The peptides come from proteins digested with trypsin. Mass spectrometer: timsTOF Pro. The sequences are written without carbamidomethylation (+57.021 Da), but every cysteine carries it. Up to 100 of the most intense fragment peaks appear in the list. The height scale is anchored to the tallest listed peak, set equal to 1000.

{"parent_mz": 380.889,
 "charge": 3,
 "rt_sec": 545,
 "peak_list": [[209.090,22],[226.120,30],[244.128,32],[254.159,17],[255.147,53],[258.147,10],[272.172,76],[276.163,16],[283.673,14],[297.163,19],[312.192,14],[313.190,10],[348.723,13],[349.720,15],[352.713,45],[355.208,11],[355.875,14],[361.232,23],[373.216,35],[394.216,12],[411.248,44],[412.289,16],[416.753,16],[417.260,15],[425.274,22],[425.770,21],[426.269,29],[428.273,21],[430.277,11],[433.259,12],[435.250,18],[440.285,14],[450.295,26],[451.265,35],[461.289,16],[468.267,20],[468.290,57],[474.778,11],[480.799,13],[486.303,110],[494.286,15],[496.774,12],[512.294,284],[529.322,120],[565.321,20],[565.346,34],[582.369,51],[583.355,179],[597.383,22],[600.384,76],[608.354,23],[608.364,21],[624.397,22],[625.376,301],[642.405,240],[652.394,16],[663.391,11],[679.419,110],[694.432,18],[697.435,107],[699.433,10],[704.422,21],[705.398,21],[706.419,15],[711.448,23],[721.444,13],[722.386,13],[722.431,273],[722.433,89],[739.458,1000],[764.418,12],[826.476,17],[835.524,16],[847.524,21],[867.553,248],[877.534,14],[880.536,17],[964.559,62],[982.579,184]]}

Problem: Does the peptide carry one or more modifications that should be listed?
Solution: Negative.

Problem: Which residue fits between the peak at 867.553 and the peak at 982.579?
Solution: The peaks are 115.026 apart, matching aspartate (D) with residue mass 115.027.

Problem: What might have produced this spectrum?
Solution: GTDKPLTRPR - confident

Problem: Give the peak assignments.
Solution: internal-DK at 244.128, y2-NH3 at 255.147, y2 at 272.172, internal-PLT at 312.192, y5-NH3^2+ at 313.190, internal-TRP at 355.208, y3-NH3 at 411.248, y7-H2O^2+ at 425.274, y7-NH3^2+ at 425.770, y3 at 428.273, b8^2+ at 435.250, internal-KPLT at 440.285, internal-PLTR at 468.290, y4-NH3 at 512.294, y4 at 529.322, internal-PLTRP at 565.346, y5-H2O at 624.397, y5-NH3 at 625.376, y5 at 642.405, y6-H2O at 721.444, y6-NH3 at 722.431, y6 at 739.458, y7 at 867.553, y8 at 982.579

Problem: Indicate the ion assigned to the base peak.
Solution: Identity of m/z 739.458: y6 - the last 6 residues (PLTRPR), charge 1+.

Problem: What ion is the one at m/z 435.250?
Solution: What appears at m/z 435.250 is b8^2+, namely the first 8 residues (GTDKPLTR), charge 2+.

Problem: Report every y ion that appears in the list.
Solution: y2, y3, y4, y5, y6, y7 and y8.